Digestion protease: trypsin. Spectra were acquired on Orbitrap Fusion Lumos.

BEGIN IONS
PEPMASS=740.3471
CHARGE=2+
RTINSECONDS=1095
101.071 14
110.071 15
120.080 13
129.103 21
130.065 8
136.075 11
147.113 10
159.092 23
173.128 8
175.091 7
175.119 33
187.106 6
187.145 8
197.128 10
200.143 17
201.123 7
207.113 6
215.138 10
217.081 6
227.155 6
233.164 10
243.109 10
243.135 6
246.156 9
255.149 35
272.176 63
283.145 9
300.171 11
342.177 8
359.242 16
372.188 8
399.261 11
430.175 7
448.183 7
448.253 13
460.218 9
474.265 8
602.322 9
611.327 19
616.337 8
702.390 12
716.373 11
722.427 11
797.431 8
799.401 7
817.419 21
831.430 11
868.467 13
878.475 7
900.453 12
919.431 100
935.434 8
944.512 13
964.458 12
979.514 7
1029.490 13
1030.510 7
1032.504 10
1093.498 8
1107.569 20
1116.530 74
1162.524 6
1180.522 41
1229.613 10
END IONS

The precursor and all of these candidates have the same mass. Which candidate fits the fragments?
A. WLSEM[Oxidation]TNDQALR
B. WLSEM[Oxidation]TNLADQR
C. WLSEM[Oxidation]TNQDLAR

C, WLSEM[Oxidation]TNQDLAR.

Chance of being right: 99%
Marked peaks: Q immonium = 101.071, W immonium = 159.092, y1 = 175.119, y2 = 246.156, a2 = 272.176, b2 = 300.171, y3 = 359.242, y4 = 474.265, y5 = 602.322, y6 = 716.373, y7-H2O = 799.401, y7 = 817.419, y8-CH4SO = 900.453, y8 = 964.458, y9 = 1093.498, y10-CH4SO = 1116.530, y10-H2O = 1162.524, y10 = 1180.522, y11-CH4SO = 1229.613